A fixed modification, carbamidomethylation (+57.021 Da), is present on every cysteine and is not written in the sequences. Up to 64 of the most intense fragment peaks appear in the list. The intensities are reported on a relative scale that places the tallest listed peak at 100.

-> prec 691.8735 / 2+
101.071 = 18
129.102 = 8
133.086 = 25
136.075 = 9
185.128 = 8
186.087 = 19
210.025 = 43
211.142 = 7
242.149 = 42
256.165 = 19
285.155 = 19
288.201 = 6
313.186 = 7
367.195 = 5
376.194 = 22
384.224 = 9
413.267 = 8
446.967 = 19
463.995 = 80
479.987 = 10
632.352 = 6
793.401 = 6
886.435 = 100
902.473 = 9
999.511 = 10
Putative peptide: AALQLPLANDGGSR - fairly confident
Modified residues: none | Calculated mass: 1381.7314 Da | Error: +0.8 ppm | Bonds covered: 4 of 13 | Source protein: Isoform 3 of Dual specificity mitogen-activated protein kinase kinase 7 (MAP2K7, O14733-3) | Location: 57-70 | Neutral mass: 1381.732 Da
Peak identities:
101.07,imm(Q)
256.17,b3
313.19,int(ALQ)
367.20,b4-NH3
376.19,y4
384.22,b4
886.44,y9
999.51,y10

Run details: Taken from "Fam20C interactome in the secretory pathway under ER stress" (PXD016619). Material from Homo sapiens was analysed. The proteins were cleaved with trypsin. The mass spectrometer used was Q Exactive, with HCD as the fragmentation method.